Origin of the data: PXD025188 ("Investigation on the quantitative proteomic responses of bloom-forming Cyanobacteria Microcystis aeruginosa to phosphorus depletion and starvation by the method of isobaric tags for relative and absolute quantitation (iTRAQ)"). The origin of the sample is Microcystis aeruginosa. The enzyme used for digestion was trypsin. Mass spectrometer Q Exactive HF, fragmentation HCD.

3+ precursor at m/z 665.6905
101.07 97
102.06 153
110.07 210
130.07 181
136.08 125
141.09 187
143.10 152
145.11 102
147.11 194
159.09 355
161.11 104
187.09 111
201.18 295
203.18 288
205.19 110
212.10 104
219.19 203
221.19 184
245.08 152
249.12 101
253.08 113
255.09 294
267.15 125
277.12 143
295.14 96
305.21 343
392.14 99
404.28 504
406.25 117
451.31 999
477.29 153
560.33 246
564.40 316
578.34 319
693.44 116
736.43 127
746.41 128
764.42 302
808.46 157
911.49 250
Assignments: 102.06 -> Imm-E, 159.09 -> Imm-W, 245.08 -> int(ED), 249.12 -> int(FE-CO), 267.15 -> int(FF-CO), 277.12 -> int(FE), 295.14 -> int(FF), 305.21 -> whole tag, 392.14 -> int(FED), 406.25 -> b1, 451.31 -> y1, 477.29 -> b2, 560.33 -> b3-H2O, 564.40 -> y2, 578.34 -> b3, 693.44 -> y3, 736.43 -> a4, 746.41 -> b4-H2O, 764.42 -> b4, 808.46 -> y4, 911.49 -> b5
Top hit: (itraq8)-TATWFFEDELK(itraq8), high, 99%
Mods: an iTRAQ 8-plex tag on the N-terminus and an iTRAQ 8-plex tag on K11
Formula: C80[13C]14H139N19[15N]2O26
Error: -5.7 ppm
Observed mass: 1994.050 Da
Stretches of unproven order: F6-E7